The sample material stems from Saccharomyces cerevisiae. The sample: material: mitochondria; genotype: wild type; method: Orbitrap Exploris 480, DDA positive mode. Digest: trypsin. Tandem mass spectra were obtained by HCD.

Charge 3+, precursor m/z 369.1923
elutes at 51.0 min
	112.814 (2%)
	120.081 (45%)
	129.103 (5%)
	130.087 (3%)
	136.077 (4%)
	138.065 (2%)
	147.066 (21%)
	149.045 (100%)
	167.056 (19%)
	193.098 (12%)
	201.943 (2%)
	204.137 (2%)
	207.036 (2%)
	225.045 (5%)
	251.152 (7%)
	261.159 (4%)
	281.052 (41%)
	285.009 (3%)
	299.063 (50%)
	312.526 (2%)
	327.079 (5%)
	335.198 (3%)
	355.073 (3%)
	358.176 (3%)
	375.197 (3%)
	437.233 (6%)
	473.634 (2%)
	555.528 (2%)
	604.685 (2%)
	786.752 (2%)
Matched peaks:
mz,ion
204.137,y2
261.159,y3
375.197,y4
251.152,b2
437.233,b3
129.103,y1-H2O
130.087,y1-NH3
358.176,y4-NH3
120.081,imm(F)
Best match: LHWFFNGGK
ID confidence: 99%
Not ruled out: none found
Elemental formula: C55H72N14O11
Calculated mass: 1104.5505 Da
Cleavages seen: 5 of 8
Source protein: Sorting assembly machinery 50 kDa subunit (SAM50, P53969)
Taxon: Saccharomyces cerevisiae
Stretches of unproven order: L1-H2, G8-K9